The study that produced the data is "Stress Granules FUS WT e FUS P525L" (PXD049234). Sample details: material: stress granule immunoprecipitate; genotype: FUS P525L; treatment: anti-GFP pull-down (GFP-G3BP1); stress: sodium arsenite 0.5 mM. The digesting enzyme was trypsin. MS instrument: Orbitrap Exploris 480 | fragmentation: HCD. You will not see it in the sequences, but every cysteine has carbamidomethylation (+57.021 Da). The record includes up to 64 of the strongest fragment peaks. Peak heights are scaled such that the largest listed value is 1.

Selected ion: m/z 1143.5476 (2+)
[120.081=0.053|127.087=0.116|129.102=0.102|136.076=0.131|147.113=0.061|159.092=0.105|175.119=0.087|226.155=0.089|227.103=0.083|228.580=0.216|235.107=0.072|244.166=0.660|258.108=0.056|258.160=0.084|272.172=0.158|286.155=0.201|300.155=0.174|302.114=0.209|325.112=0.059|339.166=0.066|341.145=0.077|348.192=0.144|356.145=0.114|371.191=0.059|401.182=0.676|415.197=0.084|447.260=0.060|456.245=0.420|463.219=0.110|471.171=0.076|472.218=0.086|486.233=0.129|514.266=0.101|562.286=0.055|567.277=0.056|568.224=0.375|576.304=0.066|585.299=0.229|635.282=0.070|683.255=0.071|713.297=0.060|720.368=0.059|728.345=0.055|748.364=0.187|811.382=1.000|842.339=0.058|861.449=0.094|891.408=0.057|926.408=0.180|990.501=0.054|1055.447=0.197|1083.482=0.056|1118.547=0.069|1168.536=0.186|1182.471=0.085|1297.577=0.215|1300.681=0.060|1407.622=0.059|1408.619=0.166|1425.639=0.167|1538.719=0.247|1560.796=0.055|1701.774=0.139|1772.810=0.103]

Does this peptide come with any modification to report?
The answer is no.

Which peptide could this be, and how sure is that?
#1 VWDIAYLQEIEDPEEPDPK (prob. 99%)

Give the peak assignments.
mz,ion
147.11,y1+ +K
244.17,y2+ +P
456.25,y4+ +PD
811.38,y7+ +PEE
926.41,y8+ +D
1055.45,y9+ +E
1168.54,y10+ +I
1297.58,y11+ +E
1425.64,y12+ +Q
1538.72,y13+ +L
1772.81,y15+ +AY
286.16,b2+ +VW
401.18,b3+ +D
514.27,b4+ +I
585.30,b5+ +A
748.36,b6+ +Y
861.45,b7+ +L
1118.55,b9+ +QE
129.10,y1-H2O+
226.16,y2-H2O+
567.28,y5-H2O+
1407.62,y12-H2O+
1408.62,y12-NH3+
258.16,a2+
720.37,a6+
227.10,int(PE)
235.11,int(AY)
258.11,int(QE)
300.16,int(DIA)
302.11,int(WD)
348.19,int(IAY)
356.15,int(PEE)
371.19,int(LQE)
415.20,int(WDI)
463.22,int(DIAY)
471.17,int(EDPE)
486.23,int(WDIA)
568.22,int(PEEPD)
136.08,imm(Y)
159.09,imm(W)

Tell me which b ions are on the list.
b2, b3, b4, b5, b6, b7 and b9.

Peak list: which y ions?
y1, y2, y4, y7, y8, y9, y10, y11, y12, y13 and y15.